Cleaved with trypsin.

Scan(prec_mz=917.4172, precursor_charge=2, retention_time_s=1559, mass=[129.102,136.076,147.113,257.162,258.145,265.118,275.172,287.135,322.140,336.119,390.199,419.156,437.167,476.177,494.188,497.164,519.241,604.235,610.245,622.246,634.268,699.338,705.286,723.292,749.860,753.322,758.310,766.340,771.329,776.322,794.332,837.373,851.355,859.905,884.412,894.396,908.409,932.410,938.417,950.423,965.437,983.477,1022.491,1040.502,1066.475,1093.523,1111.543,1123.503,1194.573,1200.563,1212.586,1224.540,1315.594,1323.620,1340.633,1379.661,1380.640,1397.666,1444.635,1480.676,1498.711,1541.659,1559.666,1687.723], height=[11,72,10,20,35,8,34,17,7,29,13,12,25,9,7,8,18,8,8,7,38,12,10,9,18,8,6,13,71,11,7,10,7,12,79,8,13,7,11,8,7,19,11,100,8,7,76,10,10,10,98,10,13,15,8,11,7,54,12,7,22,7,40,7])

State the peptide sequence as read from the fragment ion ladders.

Precursor at m/z 917.4172 and 2+, hence neutral mass 1832.820 Da.

Stepping through the y ions from the C-terminus, beginning from water plus a proton (19.018):
y1 147.113: +128.095 = K
y2 275.172: +128.059 = Q
y3 390.199: +115.027 = D
y4 519.241: +129.042 = E
y5 634.268: +115.027 = D
y6 771.329: +137.061 = H
y7 884.412: +113.083 = L/I
y8 983.477: +99.065 = V
y9 1040.502: +57.025 = G
y10 1111.543: +71.041 = A
y11 1212.586: +101.043 = T
y12 1340.633: +128.047 = Q
y13 1397.666: +57.033 = G
y14 1498.711: +101.045 = T
From the last y ion to the whole peptide (MH+): 335.12 = residues left unassigned

b series (read from the N-terminus; start 1.007, a proton):
b(n) 336.119: +335.112 = residues left unassigned
b(n) 437.167: +101.048 = T
b(n) 494.188: +57.021 = G
b(n) 622.246: +128.058 = Q
b(n) 723.292: +101.046 = T
b(n) 794.332: +71.040 = A
b(n) 851.355: +57.023 = G
b(n) 950.423: +99.068 = V
b(n) 1200.563: +250.140 = tentatively H + L/I, order unknown
b(n) 1315.594: +115.031 = D
b(n) 1444.635: +129.041 = E
b(n) 1559.666: +115.031 = D
b(n) 1687.723: +128.057 = Q
MH+ minus water minus the last b ion: 128.09 = K

Partial sequence: [335.112 Da]TGQTAGVLHDEDQK. I and L are not distinguished.

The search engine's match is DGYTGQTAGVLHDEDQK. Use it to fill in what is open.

335.112 Da is DGY, whose residues add up to 335.112.
Whole peptide: calculated 1832.818 Da, measured 1832.820.

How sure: 0.99
Fragment ions:
147.113: y(1)+ +K
275.172: y(2)+ +Q
390.199: y(3)+ +D
519.241: y(4)+ +E
634.268: y(5)+ +D
771.329: y(6)+ +H
884.412: y(7)+ +L
983.477: y(8)+ +V
1040.502: y(9)+ +G
1111.543: y(10)+ +A
1212.586: y(11)+ +T
1340.633: y(12)+ +Q
1397.666: y(13)+ +G
699.338: y(13)++
1498.711: y(14)+ +T
749.860: y(14)++
859.905: y(16)++ +GY
336.119: b(3)+ +DGY
437.167: b(4)+ +T
494.188: b(5)+ +G
622.246: b(6)+ +Q
723.292: b(7)+ +T
794.332: b(8)+ +A
851.355: b(9)+ +G
950.423: b(10)+ +V
1200.563: b(12)+ +LH
1315.594: b(13)+ +D
1444.635: b(14)+ +E
1559.666: b(15)+ +D
1687.723: b(16)+ +Q
129.102: y(1)-H2O+
257.162: y(2)-H2O+
258.145: y(2)-NH3+
753.322: y(6)-H2O+
1022.491: y(9)-H2O+
1093.523: y(10)-H2O+
1194.573: y(11)-H2O+
1323.620: y(12)-NH3+
1379.661: y(13)-H2O+
1380.640: y(13)-NH3+
419.156: b(4)-H2O+
476.177: b(5)-H2O+
604.235: b(6)-H2O+
705.286: b(7)-H2O+
776.322: b(8)-H2O+
932.410: b(10)-H2O+
1541.659: b(15)-H2O+
766.340: a(8)+
908.409: precursor-H2O++
265.118: int(YT)
287.135: int(TGQ)
322.140: int(GYT)
497.164: int(HDED)
136.076: immonium Y